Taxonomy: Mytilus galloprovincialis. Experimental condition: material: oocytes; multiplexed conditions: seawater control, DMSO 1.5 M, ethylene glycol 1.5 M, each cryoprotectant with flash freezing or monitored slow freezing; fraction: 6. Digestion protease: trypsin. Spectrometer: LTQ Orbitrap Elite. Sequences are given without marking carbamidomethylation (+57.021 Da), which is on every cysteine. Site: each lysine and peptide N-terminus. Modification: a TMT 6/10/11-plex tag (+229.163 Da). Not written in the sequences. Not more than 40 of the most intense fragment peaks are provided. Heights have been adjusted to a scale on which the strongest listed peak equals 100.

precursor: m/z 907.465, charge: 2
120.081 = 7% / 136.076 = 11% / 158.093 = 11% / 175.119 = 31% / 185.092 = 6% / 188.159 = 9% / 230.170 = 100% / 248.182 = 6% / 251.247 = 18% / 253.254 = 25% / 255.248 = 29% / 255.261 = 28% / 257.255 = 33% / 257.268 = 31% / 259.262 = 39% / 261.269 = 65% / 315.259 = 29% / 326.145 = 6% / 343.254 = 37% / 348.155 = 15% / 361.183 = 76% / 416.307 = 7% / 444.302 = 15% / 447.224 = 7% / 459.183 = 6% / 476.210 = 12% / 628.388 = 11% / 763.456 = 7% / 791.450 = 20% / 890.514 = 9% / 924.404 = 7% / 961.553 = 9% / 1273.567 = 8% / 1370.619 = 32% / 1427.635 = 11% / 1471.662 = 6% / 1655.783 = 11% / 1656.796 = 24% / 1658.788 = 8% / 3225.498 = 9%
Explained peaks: 175.119: y1, 361.183: y3, 476.210: y4, 924.404: y8, 1273.567: y11, 1370.619: y12, 1471.662: y13, 343.254: b1, 444.302: b2, 628.388: b4, 791.450: b5, 890.514: b6, 961.553: b7, 158.093: y1-NH3, 459.183: y4-NH3, 315.259: a1, 416.307: a2, 763.456: a5, 185.092: PS internal, 348.155: PSY internal, 447.224: PSYV internal, 120.081: imm(F), 136.076: imm(Y), 230.170: tag ion
Candidate: ITPSYVAFTEDGER [confident, 99%]
PTMs: only the fixed ones | Theoretical neutral mass: 1812.9097 Da | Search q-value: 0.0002 | Neutral mass: 1812.915 Da | Residues the ladder does not order: F8-E10, G12-E13